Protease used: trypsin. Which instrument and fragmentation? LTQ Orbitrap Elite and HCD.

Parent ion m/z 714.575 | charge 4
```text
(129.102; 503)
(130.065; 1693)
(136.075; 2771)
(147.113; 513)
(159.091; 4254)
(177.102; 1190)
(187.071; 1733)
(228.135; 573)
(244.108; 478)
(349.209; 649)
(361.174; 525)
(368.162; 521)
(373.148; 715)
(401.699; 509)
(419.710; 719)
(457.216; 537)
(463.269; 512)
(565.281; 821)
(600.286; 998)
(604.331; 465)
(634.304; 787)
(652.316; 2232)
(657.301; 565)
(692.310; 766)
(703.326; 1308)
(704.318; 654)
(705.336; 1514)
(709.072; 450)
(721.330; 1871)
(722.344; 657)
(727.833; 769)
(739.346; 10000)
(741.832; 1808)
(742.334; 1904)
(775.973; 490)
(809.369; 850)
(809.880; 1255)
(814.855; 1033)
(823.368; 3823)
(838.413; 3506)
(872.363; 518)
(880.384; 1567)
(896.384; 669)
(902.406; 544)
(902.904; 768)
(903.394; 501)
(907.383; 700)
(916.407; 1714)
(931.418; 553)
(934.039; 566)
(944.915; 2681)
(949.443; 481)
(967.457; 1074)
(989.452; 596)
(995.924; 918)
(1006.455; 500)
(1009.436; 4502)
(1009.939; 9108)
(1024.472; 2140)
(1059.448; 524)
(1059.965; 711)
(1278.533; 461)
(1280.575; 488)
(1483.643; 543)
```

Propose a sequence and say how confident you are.
GFYSEEHKNYAGVYWGEVSSSETTK 0.99

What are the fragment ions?
147.113 → y1
349.209 → y3
565.281 → y5
652.316 → y6
739.346 → y7
838.413 → y8
419.710 → y8^2
967.457 → y9
1024.472 → y10
368.162 → b3
692.310 → b12^2
741.832 → b13^2
823.368 → b14^2
916.407 → b15^2
944.915 → b16^2
1009.436 → b17^2
129.102 → y1-18
634.304 → y6-18
721.330 → y7-18
361.174 → y7-18^2
949.443 → y9-18
1006.455 → y10-18
727.833 → y13-18^2
814.855 → b14-17^2
177.102 → a2
187.071 → internal GE
228.135 → internal AGV
244.108 → internal WG
373.148 → internal WGE
136.075 → imm(Y)
159.091 → imm(W)
742.334 → b13^2 isotope
1009.939 → b17^2 isotope

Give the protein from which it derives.
Probable pyruvate decarboxylase Pdc101 (pdc101, Q92345), residues 254 to 278.

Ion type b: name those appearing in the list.
b3, b12, b13, b14, b15, b16 and b17.

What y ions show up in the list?
y1, y3, y5, y6, y7, y8, y9 and y10.